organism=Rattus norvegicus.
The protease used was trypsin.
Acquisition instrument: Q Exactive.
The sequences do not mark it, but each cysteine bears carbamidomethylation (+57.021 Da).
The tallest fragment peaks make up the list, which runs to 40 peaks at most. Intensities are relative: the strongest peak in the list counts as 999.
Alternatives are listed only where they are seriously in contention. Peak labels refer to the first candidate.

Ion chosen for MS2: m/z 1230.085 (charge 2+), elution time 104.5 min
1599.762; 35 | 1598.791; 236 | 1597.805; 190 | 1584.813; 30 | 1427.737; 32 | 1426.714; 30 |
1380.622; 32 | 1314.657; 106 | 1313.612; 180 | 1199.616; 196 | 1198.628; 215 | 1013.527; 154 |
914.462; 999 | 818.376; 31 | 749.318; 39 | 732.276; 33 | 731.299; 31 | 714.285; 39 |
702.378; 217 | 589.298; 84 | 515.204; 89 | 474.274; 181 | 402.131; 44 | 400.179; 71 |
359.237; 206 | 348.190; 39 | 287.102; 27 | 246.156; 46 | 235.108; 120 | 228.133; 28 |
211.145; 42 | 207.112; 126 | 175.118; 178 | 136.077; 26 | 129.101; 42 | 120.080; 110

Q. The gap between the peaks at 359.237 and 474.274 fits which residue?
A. The match is aspartate (D): gap 115.037, residue mass 115.027.

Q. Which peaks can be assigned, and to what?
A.
y1 +R	175.118
y2 +A	246.156
y3 +L	359.237
y4 +D	474.274
y5 +D	589.298
y6 +L	702.378
y8 +PD	914.462
y9 +V	1013.527
y11 +GQ	1198.628
y12 +D	1313.612
y13 +L	1426.714
y15 +GN	1597.805
b2 +SF	235.108
b3 +L	348.190
b7	749.318
b7-18	731.299
b7-17	732.276
a2	207.112
int(NL)	228.133
imm(F)	120.080

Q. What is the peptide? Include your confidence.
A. {"SFLGNDDIGNLDGQVPDLDDLAR": 0.99}

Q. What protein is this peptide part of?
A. E3 SUMO-protein ligase RanBP2 (Ranbp2, A0A8I5YC36), residues 399 to 421 (shared; other genes: 1).